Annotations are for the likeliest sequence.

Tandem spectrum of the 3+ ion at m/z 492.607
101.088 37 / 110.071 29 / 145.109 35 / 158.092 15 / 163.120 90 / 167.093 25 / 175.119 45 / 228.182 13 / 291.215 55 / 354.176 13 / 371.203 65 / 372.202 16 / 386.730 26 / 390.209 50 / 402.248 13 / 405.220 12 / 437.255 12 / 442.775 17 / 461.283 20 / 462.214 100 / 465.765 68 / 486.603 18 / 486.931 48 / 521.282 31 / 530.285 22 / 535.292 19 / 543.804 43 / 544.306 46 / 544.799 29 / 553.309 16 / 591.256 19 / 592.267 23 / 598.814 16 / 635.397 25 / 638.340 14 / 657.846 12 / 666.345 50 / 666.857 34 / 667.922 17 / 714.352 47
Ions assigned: 175.119 -> y1 | 390.209 -> y3 | 592.267 -> y5 | 553.309 -> y8++ | 371.203 -> b3 | 442.775 -> b6++ | 543.804 -> b8++ | 158.092 -> y1-NH3 | 372.202 -> y3-H2O | 544.306 -> y8-H2O++ | 544.799 -> y8-NH3++ | 354.176 -> b3-NH3 | 535.292 -> b8-NH3++ | 228.182 -> a2 | 486.603 -> prec-H2O+++ | 486.931 -> prec-NH3+++ | 145.109 -> intact tag
Ranked matches:
#1 RVDQLK[iTRAQ4plex]SDQSR | toss-up, 55%

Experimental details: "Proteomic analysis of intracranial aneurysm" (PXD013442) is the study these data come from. Sample from Homo sapiens. Protein cleavage by trypsin. Fragment spectra were generated by HCD and measured on LTQ Orbitrap.